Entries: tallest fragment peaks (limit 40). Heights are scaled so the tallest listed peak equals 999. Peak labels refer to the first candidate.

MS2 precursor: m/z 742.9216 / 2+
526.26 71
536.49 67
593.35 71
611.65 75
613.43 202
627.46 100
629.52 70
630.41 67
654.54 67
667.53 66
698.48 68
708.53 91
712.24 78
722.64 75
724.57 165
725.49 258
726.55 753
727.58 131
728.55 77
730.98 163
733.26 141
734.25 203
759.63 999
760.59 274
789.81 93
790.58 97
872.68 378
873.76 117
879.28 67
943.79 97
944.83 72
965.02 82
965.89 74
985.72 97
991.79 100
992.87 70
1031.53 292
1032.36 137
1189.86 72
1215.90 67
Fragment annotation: 759.63 -> y7, 872.68 -> y8, 985.72 -> y9, 1215.90 -> y11, 613.43 -> b6, 726.55 -> b7, 991.79 -> b10, 708.53 -> b7-H2O, 734.25 -> p-H2O++, 727.58 -> b7 iso1, 760.59 -> y7 iso1, 873.76 -> y8 iso1, 992.87 -> b10 iso1
Ranking:
* AVVDDILPPAFLSK - very likely, 90%
Precursor error: +0.0 ppm; Matched intensity: 56%; Bond coverage: 5 of 13; Neutral mass: 1483.829 Da; Stretches of unproven order: A1-V3, P8-A10, F11-K14

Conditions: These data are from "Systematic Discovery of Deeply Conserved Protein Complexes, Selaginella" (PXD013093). Sample species: Selaginella moellendorffii. Proteolysis was carried out with trypsin. The spectra were recorded on Orbitrap Fusion Lumos. MS2 resolution: low (0.5 m/z tolerance).